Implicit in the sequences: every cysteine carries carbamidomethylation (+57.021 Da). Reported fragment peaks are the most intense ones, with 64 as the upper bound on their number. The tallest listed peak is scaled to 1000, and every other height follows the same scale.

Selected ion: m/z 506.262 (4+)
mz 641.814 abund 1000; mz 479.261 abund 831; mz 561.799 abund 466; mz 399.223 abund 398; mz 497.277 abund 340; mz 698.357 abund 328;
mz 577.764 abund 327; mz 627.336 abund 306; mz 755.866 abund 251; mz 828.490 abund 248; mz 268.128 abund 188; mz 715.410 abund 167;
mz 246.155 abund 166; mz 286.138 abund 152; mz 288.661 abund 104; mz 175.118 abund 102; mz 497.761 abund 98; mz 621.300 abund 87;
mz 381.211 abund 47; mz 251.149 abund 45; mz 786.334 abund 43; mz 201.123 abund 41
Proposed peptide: PSTLLDLCEYREEIRK, 90%
Modifications: only the fixed ones
Monoisotopic mass: 2021.0252 Da
Matched intensity: 61%
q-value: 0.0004
Protein: Ribosome-binding factor (yigZ, Q88QA1)
Protein positions: 2-17
Protein's organism: Pseudomonas putida
Stretches of unproven order: P1-T3, Y10-K16
Peak annotations: 268.128 is b3-H2O, 286.138 is b3, 381.211 is b4-H2O, 399.223 is b4, 497.277 is y7++, 561.799 is y8++, 627.336 is b6, 641.814 is y9++, 698.357 is y10++, 755.866 is y11++

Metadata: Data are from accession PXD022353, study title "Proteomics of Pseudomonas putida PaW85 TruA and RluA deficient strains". The sample was prepared from Pseudomonas putida KT2440. The sample: strain: PaW85 (KT2440 isogenic); material: whole cells; genotype: wild type; medium: M9 glucose + casamino acids; time: mid-log phase. Digestion was done with trypsin. The spectra were recorded on LTQ Orbitrap XL.